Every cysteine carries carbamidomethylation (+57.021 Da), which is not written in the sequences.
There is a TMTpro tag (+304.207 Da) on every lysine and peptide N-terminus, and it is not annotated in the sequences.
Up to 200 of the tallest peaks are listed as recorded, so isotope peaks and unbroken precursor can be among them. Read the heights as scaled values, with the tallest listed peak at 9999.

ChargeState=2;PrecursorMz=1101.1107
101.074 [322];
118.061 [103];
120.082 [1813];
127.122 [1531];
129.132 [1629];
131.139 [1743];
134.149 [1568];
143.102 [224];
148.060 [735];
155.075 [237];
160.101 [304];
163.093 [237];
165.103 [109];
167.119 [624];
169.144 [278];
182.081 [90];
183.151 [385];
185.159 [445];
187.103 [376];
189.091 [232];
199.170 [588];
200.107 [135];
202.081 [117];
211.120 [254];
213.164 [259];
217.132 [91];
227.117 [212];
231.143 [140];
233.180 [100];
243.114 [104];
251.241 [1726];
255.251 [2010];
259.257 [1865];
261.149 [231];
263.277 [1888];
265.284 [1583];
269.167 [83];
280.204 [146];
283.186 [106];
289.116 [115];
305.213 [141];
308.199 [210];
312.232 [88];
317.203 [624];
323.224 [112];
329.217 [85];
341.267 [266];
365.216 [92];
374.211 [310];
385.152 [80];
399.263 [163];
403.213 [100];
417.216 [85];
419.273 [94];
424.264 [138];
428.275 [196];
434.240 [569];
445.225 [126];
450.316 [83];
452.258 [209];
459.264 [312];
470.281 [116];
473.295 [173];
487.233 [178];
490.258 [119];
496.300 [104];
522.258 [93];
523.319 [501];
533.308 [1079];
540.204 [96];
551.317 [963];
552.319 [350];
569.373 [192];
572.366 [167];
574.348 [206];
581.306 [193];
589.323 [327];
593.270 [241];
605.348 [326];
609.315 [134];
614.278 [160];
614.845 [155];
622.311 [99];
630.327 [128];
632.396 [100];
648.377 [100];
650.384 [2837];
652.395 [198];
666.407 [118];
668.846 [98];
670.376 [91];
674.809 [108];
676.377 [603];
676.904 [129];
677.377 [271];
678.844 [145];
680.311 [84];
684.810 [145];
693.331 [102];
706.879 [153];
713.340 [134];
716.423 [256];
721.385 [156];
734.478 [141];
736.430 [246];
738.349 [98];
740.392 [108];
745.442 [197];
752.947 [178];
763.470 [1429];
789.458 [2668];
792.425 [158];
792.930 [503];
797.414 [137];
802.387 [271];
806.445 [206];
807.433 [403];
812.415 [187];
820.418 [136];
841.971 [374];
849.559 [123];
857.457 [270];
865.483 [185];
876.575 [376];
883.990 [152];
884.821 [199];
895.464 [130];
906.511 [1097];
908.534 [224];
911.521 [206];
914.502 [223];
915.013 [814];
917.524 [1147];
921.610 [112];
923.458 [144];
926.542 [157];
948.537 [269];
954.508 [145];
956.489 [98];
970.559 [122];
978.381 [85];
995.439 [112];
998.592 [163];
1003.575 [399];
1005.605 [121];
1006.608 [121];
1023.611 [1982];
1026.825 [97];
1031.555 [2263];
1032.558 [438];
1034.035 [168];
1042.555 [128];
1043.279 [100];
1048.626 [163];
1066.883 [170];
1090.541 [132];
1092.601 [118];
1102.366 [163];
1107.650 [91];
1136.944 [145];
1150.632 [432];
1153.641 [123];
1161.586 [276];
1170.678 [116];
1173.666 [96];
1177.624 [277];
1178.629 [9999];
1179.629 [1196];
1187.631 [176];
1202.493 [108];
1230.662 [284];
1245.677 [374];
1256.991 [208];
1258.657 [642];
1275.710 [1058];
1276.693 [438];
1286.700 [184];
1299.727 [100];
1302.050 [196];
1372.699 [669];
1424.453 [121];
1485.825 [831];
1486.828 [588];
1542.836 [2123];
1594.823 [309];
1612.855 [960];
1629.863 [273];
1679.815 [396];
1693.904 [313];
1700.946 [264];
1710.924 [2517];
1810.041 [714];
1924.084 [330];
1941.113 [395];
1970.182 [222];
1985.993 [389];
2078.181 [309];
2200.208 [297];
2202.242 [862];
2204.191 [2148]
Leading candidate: NWAIQNFPPLGSVVLLE (0.99)
Error: -6.7 ppm
Intensity explained: 48%
Bond coverage: 13 of 16
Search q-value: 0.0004
Termini: one end was not made by the enzyme
Assigned peaks: 120.08 = immonium F; 127.12 = reporter ion; 129.13 = reporter ion; 131.14 = reporter ion; 134.15 = reporter ion; 148.06 = y(1); 261.15 = y(2); 305.21 = cleaved tag; 308.20 = int. PPL; 312.23 = int. VVL; 399.26 = int. SVVL; 473.30 = y(4); 487.23 = int. QNFP; 551.32 = int. PPLGSV; 552.32 = int. PPLGSV 13C; 572.37 = y(5); 605.35 = b(2); 648.38 = a(3); 676.38 = b(3); 677.38 = b(3) 13C; 716.42 = y(7); 789.46 = b(4); 908.53 = y(9)-H2O; 917.52 = b(5); 926.54 = y(9); 1003.58 = a(6); 1005.61 = y(10)-H2O; 1006.61 = y(10)-H2O 13C; 1023.61 = y(10); 1031.56 = b(6); 1032.56 = b(6) 13C; 1092.60 = prec-NH3++; 1150.63 = a(7); 1161.59 = b(7)-NH3; 1170.68 = y(11); 1178.63 = b(7); 1179.63 = b(7) 13C; 1258.66 = b(8)-NH3; 1275.71 = b(8); 1485.83 = b(10); 1486.83 = b(10) 13C; 1542.84 = b(11); 1612.86 = b(12)-NH3; 1629.86 = b(12); 1710.92 = b(13)-H2O; 1924.08 = b(15)-NH3; 1941.11 = b(15)

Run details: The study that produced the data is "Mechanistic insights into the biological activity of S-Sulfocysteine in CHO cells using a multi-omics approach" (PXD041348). The sample comes from Cricetulus griseus. Digestion enzyme: trypsin. The mass spectrometer used for acquisition was timsTOF Pro.